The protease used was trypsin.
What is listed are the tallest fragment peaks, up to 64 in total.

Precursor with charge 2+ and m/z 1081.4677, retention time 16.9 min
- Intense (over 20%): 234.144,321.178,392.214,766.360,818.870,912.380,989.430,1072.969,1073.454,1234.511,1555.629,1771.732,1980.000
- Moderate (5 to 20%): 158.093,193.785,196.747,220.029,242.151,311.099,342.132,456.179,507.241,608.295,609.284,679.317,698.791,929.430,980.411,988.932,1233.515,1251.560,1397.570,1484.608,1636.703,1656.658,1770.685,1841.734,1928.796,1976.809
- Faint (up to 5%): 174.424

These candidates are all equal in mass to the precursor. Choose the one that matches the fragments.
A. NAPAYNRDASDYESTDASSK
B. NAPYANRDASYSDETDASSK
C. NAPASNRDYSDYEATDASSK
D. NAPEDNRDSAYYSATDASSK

Pick D, NAPEDNRDSAYYSATDASSK.

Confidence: confident, 99%
Annotated peaks:
158.093 → a2
234.144 → y2
321.178 → y3
342.132 → internal PED
392.214 → y4
507.241 → y5
608.295 → y6
679.317 → y7
698.791 → b12^2
766.360 → y8
912.380 → b8
929.430 → y9
980.411 → y18-NH3^2
988.932 → y18^2
1072.969 → prec-NH3^2
1233.515 → b11
1841.734 → b17
1928.796 → b18
1976.809 → y18